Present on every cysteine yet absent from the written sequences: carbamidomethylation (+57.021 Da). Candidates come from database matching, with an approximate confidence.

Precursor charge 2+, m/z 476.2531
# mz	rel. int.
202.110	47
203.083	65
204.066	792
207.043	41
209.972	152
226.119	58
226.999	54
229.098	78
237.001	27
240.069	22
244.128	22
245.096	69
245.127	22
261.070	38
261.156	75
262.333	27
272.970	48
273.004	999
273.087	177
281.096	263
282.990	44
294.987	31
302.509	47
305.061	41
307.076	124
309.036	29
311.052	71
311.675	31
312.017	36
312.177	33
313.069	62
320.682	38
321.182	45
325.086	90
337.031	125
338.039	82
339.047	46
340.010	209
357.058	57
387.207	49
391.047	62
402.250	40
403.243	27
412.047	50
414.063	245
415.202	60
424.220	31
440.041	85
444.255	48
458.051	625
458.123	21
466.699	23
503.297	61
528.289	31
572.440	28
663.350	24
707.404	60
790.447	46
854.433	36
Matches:
- PM[Oxidation]GLLYNK [0.65]
- P[Oxidation]MGLLYNK [0.05]
Observed mass: 950.492 Da
Assignments for the leading candidate: 261.156 y2 +NK; 424.220 y3 +Y; 707.404 y6 +GLL; 245.096 b2 +PM[Oxidation]; 415.202 b4 +GL; 528.289 b5 +L; 244.128 y2-NH3; 790.447 y7-CH4SO; 387.207 a4; 444.255 precursor-CH4SO^2

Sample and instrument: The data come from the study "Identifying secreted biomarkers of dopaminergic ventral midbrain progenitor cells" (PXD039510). The sample was prepared from Homo sapiens. Conditions of this sample: method: label-free LC-MS/MS, Q Exactive HF-X. The protease used was trypsin. Fragmented using HCD.